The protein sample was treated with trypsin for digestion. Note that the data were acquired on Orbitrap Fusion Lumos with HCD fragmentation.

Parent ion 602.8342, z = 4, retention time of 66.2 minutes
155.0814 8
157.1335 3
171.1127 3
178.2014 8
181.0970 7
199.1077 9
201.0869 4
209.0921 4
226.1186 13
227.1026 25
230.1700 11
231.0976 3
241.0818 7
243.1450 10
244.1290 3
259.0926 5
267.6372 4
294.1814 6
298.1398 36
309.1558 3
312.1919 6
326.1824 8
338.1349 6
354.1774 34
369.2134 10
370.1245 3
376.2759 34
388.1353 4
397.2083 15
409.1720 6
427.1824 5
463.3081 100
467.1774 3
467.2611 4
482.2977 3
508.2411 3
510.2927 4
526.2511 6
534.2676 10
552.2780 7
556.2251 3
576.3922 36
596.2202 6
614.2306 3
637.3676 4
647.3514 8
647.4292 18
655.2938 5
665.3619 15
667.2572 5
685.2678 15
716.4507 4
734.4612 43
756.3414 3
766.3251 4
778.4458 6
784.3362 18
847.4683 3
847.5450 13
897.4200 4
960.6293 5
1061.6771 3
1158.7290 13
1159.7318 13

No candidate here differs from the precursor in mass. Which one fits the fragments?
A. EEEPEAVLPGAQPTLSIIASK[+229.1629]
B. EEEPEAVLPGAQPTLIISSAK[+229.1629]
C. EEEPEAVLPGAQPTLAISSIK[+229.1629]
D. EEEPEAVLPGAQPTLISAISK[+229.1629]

D (EEEPEAVLPGAQPTLISAISK[+229.1629]).

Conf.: confident
Assigned peaks: 376.2759 y1 | 463.3081 y2 | 576.3922 y3 | 647.4292 y4 | 734.4612 y5 | 847.5450 y6 | 960.6293 y7 | 1061.6771 y8 | 1158.7290 y9 | 259.0926 b2 | 388.1353 b3 | 614.2306 b5 | 685.2678 b6 | 784.3362 b7 | 897.4200 b8 | 716.4507 y5-18 | 241.0818 b2-18 | 370.1245 b3-18 | 467.1774 b4-18 | 596.2202 b5-18 | 667.2572 b6-18 | 766.3251 b7-18 | 231.0976 a2 | 756.3414 a7 | 155.0814 int PG | 171.1127 int AV | 181.0970 int PT-18 | 199.1077 int PT | 201.0869 int EA | 209.0921 int EP-18 | 226.1186 int QP | 227.1026 int EP | 294.1814 int PTL-18 | 298.1398 int PEA | 312.1919 int PTL | 354.1774 int PGAQ | 397.2083 int PEAV | 427.1824 int EPEA | 510.2927 int PEAVL | 552.2780 int PGAQPT | 230.1700 whole tag | 1159.7318 y9+i